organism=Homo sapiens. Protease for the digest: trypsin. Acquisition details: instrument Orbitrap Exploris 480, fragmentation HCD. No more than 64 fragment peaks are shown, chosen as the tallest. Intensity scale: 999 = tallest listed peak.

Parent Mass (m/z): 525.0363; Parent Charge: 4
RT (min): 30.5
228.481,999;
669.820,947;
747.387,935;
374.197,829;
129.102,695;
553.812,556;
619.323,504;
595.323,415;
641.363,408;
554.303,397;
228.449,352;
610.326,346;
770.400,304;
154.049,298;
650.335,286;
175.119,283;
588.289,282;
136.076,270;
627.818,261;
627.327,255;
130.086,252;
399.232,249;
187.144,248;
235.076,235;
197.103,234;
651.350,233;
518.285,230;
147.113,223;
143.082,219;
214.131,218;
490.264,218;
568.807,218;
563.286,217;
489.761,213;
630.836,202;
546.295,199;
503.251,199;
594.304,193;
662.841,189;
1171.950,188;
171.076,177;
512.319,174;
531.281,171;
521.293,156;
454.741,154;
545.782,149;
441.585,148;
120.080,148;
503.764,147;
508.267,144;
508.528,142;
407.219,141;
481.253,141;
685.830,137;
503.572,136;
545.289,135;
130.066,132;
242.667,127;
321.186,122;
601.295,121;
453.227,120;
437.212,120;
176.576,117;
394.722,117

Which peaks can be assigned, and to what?
129.102 y1-H2O, 130.086 y1-NH3, 147.113 y1, 197.103 b2-NH3, 214.131 b2, 374.197 y7++, 503.251 b9-H2O++, 521.293 y5, 568.807 b10++, 595.323 y11++, 610.326 b11-H2O++, 619.323 b11++, 650.335 y6, 651.350 b6, 747.387 y7

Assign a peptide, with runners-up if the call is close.
GRPPKDEKDLTIPESSTVK, very high

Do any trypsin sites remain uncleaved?
missed=2; after K5 and K8.